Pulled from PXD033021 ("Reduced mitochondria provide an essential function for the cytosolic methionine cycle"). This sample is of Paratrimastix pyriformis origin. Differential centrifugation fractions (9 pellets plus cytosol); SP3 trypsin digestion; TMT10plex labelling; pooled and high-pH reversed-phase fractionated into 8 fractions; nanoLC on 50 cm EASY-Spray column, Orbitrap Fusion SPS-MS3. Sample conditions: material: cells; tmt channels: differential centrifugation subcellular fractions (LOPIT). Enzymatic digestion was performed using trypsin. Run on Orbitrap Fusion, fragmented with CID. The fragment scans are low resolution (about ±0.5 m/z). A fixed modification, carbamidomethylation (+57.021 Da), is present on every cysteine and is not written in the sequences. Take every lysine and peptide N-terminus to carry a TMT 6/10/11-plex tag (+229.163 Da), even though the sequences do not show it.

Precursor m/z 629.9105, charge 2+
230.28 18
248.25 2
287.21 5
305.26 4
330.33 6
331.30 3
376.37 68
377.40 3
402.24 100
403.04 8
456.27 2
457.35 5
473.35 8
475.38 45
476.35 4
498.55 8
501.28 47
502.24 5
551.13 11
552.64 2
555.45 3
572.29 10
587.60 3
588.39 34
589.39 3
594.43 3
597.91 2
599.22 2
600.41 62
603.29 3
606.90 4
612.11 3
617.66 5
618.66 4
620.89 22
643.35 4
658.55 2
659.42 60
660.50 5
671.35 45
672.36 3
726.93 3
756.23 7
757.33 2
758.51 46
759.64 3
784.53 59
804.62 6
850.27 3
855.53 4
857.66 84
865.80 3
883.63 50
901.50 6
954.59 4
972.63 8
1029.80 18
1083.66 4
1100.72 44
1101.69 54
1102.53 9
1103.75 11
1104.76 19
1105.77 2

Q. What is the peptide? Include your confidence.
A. GDVVALVK (99%)

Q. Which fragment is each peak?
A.
b2	402.24
y6	857.66
y1	376.37
b4	600.41
y4	659.42
b6	784.53
b7	883.63
b3	501.28
y5	758.51
b5	671.35
y2	475.38
y3	588.39
precursor-H2O^2	620.89
b2 iso1	403.04
a3	473.35
y7	972.63
y4^2	330.33
b1	287.21
y2-H2O	457.35
b3 iso1	502.24
y4 iso1	660.50
y2 iso1	476.35
a7	855.53
y7-H2O	954.59
y1 iso1	377.40
y5 iso1	759.64
b5 iso1	672.36
y3 iso1	589.39

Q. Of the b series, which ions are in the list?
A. b1, b2, b3, b4, b5, b6 and b7.

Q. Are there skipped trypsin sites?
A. None were missed.